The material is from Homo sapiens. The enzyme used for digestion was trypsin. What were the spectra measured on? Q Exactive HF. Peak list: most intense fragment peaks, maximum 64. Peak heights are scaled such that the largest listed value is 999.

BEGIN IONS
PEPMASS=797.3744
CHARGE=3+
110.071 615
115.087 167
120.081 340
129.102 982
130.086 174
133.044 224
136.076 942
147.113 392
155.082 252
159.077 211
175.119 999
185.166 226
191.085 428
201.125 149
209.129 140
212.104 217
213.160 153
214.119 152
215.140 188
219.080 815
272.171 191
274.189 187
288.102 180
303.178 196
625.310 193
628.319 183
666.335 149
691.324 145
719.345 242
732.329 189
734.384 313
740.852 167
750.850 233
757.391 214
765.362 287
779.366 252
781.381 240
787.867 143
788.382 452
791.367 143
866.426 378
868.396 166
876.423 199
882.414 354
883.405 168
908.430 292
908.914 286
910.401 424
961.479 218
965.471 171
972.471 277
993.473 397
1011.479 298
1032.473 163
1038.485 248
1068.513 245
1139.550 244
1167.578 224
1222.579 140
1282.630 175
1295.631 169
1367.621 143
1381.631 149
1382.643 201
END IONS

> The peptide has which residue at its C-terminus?
Arginine [R].

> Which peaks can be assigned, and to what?
mz,ion
175.119,y1
628.319,y6
765.362,y7
866.426,y8
1167.578,y11
1282.630,y12
750.850,y14(2+)
908.430,y17(2+)
993.473,y19(2+)
219.080,b2
961.479,b10
1011.479,b20(2+)
876.423,y17-CH4SO(2+)
155.082,b2-CH4SO
288.102,b3-H2O
191.085,a2
791.367,precursor-H2O(3+)
110.071,Imm-H

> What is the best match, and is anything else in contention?
M[+15.9949]ASVGLSDIAM[+15.9949]DTTVTHATSHGR, probability 99%

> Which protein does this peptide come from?
Basement membrane-specific heparan sulfate proteoglycan core protein (HSPG2, P98160), residues 702 to 724.